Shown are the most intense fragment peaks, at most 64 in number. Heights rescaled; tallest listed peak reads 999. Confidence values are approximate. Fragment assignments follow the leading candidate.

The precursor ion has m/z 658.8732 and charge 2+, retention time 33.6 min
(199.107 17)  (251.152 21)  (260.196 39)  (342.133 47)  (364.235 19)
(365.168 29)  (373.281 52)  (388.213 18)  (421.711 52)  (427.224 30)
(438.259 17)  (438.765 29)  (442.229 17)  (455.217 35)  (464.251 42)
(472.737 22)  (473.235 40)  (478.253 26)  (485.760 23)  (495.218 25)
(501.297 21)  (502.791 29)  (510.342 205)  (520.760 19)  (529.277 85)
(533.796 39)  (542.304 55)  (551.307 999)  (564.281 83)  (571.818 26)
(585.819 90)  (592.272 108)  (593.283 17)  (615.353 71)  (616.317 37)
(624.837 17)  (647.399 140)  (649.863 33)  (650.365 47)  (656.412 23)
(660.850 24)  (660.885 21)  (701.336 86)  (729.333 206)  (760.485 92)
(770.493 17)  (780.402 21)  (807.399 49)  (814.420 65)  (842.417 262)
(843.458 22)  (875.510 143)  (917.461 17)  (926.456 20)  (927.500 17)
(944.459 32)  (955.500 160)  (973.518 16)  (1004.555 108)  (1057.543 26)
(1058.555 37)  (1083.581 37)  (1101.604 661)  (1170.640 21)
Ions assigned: y2 at 260.196, y3 at 373.281, y4 at 510.342, y5 at 647.399, y6 at 760.485, y7 at 875.510, y7^2+ at 438.259, y8 at 1004.555, y9 at 1101.604, y9^2+ at 551.307, y10^2+ at 615.353, b4 at 442.229, b7 at 807.399, b8 at 944.459, b8^2+ at 472.737, b9 at 1057.543, b9^2+ at 529.277, b10 at 1170.640, b10^2+ at 585.819, y9-18^2+ at 542.304, b2-17 at 199.107, b8-18 at 926.456, b9-17^2+ at 520.760, p-18^2+ at 649.863, p-17^2+ at 650.365, int. LH at 251.152, int. PED at 342.133, int. HLI at 364.235, int. LHH at 388.213, int. PEDL at 455.217, int. EDLH at 495.218, int. LHHL at 501.297, int. PEDLH at 592.272, int. PEDLHH at 729.333
Shortlist:
1. SKPEDLHHLIK, probability 99%
Modifications: none
Calculated mass: 1315.7248 Da
Share of listed intensity explained: 73%
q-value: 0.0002
Termini: one end was not made by the enzyme
Order taken from the database: none

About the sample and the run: organism=Adineta vaga. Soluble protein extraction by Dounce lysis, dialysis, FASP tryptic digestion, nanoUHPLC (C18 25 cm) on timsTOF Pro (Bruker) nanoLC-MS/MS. Sample details: material: whole animal soluble protein extract. The sample was digested using trypsin. Instrument = timsTOF Pro.